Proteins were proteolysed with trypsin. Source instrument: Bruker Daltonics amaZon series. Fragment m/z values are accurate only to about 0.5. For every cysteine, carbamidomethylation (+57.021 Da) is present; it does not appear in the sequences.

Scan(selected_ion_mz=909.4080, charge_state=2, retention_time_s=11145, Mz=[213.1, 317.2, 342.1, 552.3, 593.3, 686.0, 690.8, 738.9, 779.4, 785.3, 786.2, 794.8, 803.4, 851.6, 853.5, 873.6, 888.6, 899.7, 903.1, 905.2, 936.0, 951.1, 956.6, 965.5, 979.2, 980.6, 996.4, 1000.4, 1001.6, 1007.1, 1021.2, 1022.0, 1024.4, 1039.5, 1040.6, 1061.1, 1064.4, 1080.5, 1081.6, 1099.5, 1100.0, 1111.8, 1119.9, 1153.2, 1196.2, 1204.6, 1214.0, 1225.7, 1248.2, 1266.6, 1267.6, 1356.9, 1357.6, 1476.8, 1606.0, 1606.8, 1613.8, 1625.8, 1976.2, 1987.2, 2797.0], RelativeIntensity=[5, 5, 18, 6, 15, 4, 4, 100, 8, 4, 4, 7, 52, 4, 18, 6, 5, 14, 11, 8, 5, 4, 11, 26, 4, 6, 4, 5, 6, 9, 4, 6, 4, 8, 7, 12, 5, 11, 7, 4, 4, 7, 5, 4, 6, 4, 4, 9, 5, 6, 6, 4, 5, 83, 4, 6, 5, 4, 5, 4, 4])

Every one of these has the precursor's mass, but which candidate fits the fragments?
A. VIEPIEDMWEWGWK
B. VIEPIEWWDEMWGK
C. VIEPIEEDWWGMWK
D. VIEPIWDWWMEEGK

Answer: D
The number of matched b and y ions is 9 for A, 9 for B, 9 for C and 16 for D.

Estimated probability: 99%
Peaks accounted for: b2+ = 213.1; b3+ = 342.1; b5+ = 552.3; y5+ = 593.3; y11++ = 738.9; y6+ = 779.4; y12++ = 803.4; b7+ = 853.5; y7+ = 965.5; b8+ = 1039.5; b8+ iso1 = 1040.6; y8+ = 1080.5; y8+ iso1 = 1081.6; b9+ = 1225.7; y9+ = 1266.6; b10+ = 1356.9; y11+ = 1476.8; y12+ = 1606.0